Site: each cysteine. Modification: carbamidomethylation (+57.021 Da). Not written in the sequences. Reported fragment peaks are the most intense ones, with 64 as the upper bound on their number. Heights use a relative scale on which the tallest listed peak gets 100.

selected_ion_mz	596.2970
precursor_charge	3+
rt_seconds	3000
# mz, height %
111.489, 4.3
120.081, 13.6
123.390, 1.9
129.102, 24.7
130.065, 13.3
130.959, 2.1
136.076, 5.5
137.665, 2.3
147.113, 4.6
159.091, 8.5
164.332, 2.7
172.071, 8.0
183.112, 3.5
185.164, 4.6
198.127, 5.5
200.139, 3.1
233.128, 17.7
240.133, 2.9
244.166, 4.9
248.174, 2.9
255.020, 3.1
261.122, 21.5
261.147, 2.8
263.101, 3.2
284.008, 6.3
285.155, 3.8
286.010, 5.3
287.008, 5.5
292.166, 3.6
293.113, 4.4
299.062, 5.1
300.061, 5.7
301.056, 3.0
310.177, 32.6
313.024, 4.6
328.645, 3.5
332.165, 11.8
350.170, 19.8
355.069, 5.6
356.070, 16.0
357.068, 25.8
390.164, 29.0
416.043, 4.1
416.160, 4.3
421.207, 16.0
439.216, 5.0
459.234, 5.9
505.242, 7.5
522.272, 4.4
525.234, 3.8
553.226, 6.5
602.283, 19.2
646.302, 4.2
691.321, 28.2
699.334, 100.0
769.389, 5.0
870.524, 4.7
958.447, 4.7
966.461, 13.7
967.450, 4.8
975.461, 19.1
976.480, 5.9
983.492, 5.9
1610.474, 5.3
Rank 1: KFNDWLGNLPYEYK [99%]
Modified residues: none
Molecular formula: C86H119N19O23
Calculated mass: 1785.8726 Da
Matched intensity: 68%
Taxon: Homo sapiens
Measured neutral mass: 1785.869 Da
Order not shown by the fragments: K1-D4, G7-N8
Ions assigned: y1 = 147.113; y2 = 310.177; y3 = 439.216; y4 = 602.283; y5 = 699.334; y5++ = 350.170; y8 = 983.492; b4 = 505.242; b5 = 691.321; b8 = 975.461; y1-H2O = 129.102; y2-H2O = 292.166; y3-H2O = 421.207; y8-NH3 = 966.461; b8-NH3 = 958.447; a2 = 248.174; int GN = 172.071; int PY-CO = 233.128; int PY = 261.122; int LGN = 285.155; int YE = 293.113; int PYE = 390.164; int NDW = 416.160; int PYEY = 553.226; imm(F) = 120.081; imm(Y) = 136.076; imm(W) = 159.091

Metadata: Species sampled: Homo sapiens. Proteolytic enzyme: trypsin. The experiment used HCD for fragmentation.